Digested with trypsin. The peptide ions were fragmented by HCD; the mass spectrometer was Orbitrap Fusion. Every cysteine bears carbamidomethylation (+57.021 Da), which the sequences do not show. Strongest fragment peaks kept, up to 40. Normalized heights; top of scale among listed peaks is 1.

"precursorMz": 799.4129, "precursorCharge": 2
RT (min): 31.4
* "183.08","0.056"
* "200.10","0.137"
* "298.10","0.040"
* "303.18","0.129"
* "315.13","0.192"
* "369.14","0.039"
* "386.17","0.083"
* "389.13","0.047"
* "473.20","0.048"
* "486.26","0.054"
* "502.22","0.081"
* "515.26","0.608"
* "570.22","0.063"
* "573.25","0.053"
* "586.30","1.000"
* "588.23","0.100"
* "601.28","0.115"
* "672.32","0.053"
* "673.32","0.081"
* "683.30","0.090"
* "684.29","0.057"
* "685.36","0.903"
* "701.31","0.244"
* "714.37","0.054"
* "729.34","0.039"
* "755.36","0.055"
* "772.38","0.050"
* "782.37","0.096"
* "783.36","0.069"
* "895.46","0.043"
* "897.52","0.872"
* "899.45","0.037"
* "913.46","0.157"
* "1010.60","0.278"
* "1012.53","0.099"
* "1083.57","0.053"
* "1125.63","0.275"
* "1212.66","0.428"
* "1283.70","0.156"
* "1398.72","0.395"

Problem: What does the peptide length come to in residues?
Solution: It contains 16 residues.

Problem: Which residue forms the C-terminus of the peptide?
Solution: Arginine (R).

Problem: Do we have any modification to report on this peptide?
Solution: None to report.

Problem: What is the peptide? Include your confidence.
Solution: AQDASDLVIVAPDAGR
Conf.: almost certain, 99%

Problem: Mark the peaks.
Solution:
| m/z | ion |
|---|---|
| 586.30 | y6 |
| 685.36 | y7 |
| 897.52 | y9 |
| 515.26 | y5 |
| 1212.66 | y12 |
| 1398.72 | y14 |
| 1010.60 | y10 |
| 1125.63 | y11 |
| 701.31 | b7 |
| 315.13 | b3 |
| 913.46 | b9 |
| 1283.70 | y13 |
| 200.10 | b2 |
| 303.18 | y3 |
| 588.23 | b6 |
| 1012.53 | b10 |
| 782.37 | b8-H2O |
| 683.30 | b7-H2O |
| 386.17 | b4 |
| 673.32 | a7 |
| 570.22 | b6-H2O |
| 684.29 | b7-NH3 |
| 183.08 | b2-NH3 |
| 1083.57 | b11 |
| 473.20 | b5 |
| 389.13 | int DASD |
| 895.46 | b9-H2O |
| 298.10 | b3-NH3 |
| 369.14 | b4-NH3 |

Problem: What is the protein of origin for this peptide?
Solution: Ribose-phosphate pyrophosphokinase (prs, A0A0D8FVT9), residues 162 to 177.

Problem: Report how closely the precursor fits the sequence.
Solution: Expected m/z 799.4127; deviation +0.3 ppm.